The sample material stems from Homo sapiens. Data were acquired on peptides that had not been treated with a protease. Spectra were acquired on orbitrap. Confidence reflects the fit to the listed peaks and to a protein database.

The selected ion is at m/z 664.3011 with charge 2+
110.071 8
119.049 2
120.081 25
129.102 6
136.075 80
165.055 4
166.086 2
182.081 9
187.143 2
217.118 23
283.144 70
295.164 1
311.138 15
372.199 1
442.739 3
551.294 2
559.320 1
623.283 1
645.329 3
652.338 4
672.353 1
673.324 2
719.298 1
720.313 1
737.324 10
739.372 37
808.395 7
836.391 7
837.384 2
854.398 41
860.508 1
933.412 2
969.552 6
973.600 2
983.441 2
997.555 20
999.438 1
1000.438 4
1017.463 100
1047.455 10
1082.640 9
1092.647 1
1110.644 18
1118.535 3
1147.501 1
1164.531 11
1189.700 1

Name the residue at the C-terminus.
Y, tyrosine.

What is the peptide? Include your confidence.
{"YFYDSTRNVY": "99%"}

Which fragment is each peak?
ion	m/z
Imm-F	120.08
Imm-Y	136.08
y1	182.08
a2	283.14
b2	311.14
int(TRN)	372.20
y4	551.29
y5	652.34
y6	739.37
y7-H2O	836.39
y7	854.40
b7	933.41
y8-NH3	1000.44
y8	1017.46
b8	1047.46
y9-NH3	1147.50
y9	1164.53

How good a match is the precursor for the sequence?
m/z calculated: 664.3013. Resulting error: -0.3 ppm.